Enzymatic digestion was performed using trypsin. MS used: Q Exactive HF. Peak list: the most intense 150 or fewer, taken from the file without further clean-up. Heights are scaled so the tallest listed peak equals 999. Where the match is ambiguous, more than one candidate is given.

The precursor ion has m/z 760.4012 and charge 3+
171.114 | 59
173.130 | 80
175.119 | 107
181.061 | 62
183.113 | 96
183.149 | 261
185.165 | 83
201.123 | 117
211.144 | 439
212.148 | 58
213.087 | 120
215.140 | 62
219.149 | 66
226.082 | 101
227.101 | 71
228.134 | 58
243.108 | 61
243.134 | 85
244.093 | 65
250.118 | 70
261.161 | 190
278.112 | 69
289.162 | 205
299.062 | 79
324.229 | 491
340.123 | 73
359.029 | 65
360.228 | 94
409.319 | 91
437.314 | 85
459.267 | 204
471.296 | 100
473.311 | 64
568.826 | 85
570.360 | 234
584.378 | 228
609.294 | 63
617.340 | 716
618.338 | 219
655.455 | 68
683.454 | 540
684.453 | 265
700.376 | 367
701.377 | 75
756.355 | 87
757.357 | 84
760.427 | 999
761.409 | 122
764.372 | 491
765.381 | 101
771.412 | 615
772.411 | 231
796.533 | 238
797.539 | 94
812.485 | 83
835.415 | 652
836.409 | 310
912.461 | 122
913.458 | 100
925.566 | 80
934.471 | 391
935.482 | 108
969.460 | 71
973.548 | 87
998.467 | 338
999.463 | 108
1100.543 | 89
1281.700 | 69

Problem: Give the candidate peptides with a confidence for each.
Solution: {"LPIIFVIENNQYAM[Oxidation]GTAVNR": "99%"}

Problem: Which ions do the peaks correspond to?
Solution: 175.12 is y1; 289.16 is y2; 459.27 is y4; 617.34 is y6; 764.37 is y7; 835.42 is y8; 998.47 is y9; 211.14 is b2; 324.23 is b3; 437.31 is b4; 584.38 is b5; 683.45 is b6; 796.53 is b7; 925.57 is b8; 1281.70 is b11; 700.38 is y7-64; 771.41 is y8-64; 934.47 is y9-64; 183.15 is a2; 409.32 is a4; 655.46 is a6; 171.11 is int. AV; 215.14 is int. IE-28; 226.08 is int. EN-18; 243.11 is int. NQ; 243.13 is int. IE; 244.09 is int. EN; 261.16 is int. IF; 360.23 is int. IFV; 471.30 is int. PIIF; 473.31 is int. IIFV; 212.15 is b2 isotope; 618.34 is y6 isotope; 684.45 is b6 isotope; 701.38 is y7-64 isotope; 765.38 is y7 isotope; 772.41 is y8-64 isotope; 797.54 is b7 isotope; 935.48 is y9-64 isotope; 999.46 is y9 isotope